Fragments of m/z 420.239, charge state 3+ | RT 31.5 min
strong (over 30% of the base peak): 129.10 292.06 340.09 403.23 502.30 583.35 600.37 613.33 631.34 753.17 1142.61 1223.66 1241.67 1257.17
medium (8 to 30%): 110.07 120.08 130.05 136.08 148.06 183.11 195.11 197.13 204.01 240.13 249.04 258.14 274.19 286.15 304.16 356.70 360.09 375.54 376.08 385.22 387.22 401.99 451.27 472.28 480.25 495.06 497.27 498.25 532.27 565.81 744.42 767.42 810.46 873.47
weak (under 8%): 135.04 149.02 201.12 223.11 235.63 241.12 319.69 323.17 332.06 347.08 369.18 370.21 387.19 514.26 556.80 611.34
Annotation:
274.19 → y2 +RV
403.23 → y3 +E
502.30 → y4 +V
631.34 → y5 +E
744.42 → y6 +I
873.47 → y7 +E
565.81 → y9(2+) +EK
258.14 → b2 +KE
385.22 → y3-H2O
613.33 → y5-H2O
556.80 → y9-H2O(2+)
240.13 → b2-H2O
241.12 → b2-NH3
497.27 → b4-H2O
498.25 → b4-NH3
611.34 → b5-NH3
369.18 → internal EKE-H2O
387.19 → internal EKE
514.26 → internal EVER
Sequence: KEKEIEVERV [0.99]
Formula: C54H95N15O19 | Monoisotopic mass: 1257.6929 Da | Share of listed intensity explained: 37% | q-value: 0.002 | Protein: Guanylate-binding protein 1 (GBP1, P32455) | Residues: 485-494 | Residues whose order the peaks leave open: R9-V10

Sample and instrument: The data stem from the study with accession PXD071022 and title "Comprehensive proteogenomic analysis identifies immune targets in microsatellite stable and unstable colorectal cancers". The specimen is from Homo sapiens. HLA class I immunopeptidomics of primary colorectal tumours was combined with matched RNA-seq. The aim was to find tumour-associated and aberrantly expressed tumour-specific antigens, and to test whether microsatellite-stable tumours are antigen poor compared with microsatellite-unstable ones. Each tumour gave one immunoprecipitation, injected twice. Conditions of this sample: material: primary tumor tissue (large intestine); clinical group: colorectal adenocarcinoma; extract: HLA class I peptides (W6/32 immunoprecipitation). The peptides under study were measured in the absence of a protease digestion step. Instrument for these spectra: Orbitrap Ascend.